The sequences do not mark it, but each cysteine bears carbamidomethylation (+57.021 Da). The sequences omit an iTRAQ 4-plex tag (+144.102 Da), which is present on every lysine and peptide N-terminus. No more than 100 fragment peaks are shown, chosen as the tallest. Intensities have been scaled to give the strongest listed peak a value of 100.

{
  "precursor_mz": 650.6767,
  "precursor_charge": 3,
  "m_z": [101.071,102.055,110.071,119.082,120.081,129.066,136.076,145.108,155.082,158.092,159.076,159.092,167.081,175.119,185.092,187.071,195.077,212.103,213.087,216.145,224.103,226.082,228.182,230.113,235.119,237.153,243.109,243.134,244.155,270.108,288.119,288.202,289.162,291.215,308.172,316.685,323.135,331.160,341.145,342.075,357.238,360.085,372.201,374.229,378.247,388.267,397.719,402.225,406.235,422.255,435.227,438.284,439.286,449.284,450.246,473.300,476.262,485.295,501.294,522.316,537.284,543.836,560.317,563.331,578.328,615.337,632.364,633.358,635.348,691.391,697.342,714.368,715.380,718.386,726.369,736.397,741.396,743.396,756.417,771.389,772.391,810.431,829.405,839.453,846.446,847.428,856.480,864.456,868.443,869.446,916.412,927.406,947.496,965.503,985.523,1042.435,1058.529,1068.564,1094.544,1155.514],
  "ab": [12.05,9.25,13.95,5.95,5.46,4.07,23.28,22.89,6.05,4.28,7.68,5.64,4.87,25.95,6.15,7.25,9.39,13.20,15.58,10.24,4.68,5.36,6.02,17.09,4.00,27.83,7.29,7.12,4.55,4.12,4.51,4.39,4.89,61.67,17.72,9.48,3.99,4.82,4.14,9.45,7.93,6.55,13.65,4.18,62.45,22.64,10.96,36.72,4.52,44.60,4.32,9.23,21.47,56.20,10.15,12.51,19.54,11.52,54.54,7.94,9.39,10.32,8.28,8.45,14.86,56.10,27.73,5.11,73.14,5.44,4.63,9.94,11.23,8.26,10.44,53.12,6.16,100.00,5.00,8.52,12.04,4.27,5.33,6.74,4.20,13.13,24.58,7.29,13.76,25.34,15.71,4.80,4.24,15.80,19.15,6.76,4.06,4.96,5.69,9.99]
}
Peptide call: AWVNQLETQTGEASK
Match confidence: very strong
Runners-up: -
Modifications: only the fixed ones; Molecular formula: C79[13C]6H136N22[15N]2O28; Calculated monoisotopic mass: 1949.0098 Da; Precursor error: -0.8 ppm; Matched intensity: 57%; Cleavages seen: 14 of 14; From protein: Ras GTPase-activating-like protein IQGAP2 (Iqgap2, Q3UQ44); Residues: 1010-1024; Organism: Mus musculus; Residues whose order the peaks leave open: none
Fragment assignments: 101.071 is Imm-Q, 102.055 is Imm-E, 145.108 is tag ion, 159.076 is internal TG, 159.092 is Imm-W, 187.071 is internal GE, 212.103 is internal TQ-H2O, 216.145 is b1+, 230.113 is internal TQ, 243.109 is internal NQ, 243.134 is internal LE, 270.108 is internal TGE-H2O, 288.119 is internal TGE, 291.215 is y1+, 331.160 is internal TQT, 374.229 is a2+, 378.247 is y2+, 402.225 is b2+, 449.284 is y3+, 473.300 is a3+, 501.294 is b3+, 560.317 is y4-H2O+, 578.328 is y4+, 615.337 is b4+, 635.348 is y5+, 718.386 is y6-H2O+, 726.369 is b5-NH3+, 736.397 is y6+, 743.396 is b5+, 839.453 is b6-NH3+, 846.446 is y7-H2O+, 847.428 is y7-NH3+, 856.480 is b6+, 864.456 is y7+, 947.496 is y8-H2O+, 965.503 is y8+, 985.523 is b7+, 1068.564 is b8-H2O+, 1094.544 is y9+

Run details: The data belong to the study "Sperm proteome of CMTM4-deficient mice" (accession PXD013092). organism=Mus musculus. Experimental condition: material: sperm; itraq mix: Cmtm4 knockout and wild type. The proteins had been digested by trypsin. These spectra were measured on Q Exactive.